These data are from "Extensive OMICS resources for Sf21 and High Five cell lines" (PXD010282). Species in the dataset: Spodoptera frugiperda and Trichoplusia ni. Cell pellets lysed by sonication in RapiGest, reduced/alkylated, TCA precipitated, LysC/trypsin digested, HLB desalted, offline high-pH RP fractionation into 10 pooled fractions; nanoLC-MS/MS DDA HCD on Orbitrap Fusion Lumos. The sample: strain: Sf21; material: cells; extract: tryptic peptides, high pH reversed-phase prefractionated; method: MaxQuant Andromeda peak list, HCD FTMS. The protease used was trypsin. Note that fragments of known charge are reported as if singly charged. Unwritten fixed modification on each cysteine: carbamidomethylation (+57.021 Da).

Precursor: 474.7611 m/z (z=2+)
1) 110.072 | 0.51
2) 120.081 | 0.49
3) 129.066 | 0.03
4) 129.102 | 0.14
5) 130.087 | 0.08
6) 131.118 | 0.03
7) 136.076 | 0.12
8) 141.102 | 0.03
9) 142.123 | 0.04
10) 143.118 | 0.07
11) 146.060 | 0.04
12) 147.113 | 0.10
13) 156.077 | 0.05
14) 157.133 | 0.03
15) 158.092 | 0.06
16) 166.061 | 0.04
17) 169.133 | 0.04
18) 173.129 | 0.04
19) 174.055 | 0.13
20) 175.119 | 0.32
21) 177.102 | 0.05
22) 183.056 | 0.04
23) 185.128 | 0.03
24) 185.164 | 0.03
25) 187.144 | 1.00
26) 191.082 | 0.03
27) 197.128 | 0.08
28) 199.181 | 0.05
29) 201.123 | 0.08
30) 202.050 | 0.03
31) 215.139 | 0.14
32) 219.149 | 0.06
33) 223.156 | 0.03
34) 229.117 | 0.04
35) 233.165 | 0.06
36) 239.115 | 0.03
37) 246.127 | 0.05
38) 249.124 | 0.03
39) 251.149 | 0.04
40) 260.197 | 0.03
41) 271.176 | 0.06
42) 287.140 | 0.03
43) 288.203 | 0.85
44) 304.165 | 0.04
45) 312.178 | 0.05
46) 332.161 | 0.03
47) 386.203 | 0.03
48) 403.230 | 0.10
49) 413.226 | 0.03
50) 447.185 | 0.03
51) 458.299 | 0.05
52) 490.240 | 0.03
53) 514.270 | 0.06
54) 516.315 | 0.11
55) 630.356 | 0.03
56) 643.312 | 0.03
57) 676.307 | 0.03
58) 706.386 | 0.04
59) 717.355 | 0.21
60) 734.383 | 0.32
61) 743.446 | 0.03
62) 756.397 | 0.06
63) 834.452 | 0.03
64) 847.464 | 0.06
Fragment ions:
  175.119 y1
  288.203 y2
  403.230 y3
  516.315 y4
  734.383 y5
  847.464 y6
  215.139 b2
  158.092 y1-NH3
  271.176 y2-NH3
  386.203 y3-NH3
  717.355 y5-NH3
  197.128 b2-H2O
  643.312 b5-H2O
  756.397 b6-H2O
  187.144 a2
  201.123 internal-ID-CO
  229.117 internal-ID
  304.165 internal-LW(diox)-CO
  332.161 internal-LW(diox)
  447.185 internal-W(diox)ID
Call: TLW(diox)IDLR 0.90
PTMs: dioxidation on W3 | Elemental formula: C43H69N11O13 | Theoretical neutral mass: 947.5076 Da | Precursor mass error: +0.0 ppm | Intensity explained: 55% | Bonds covered: 6 of 6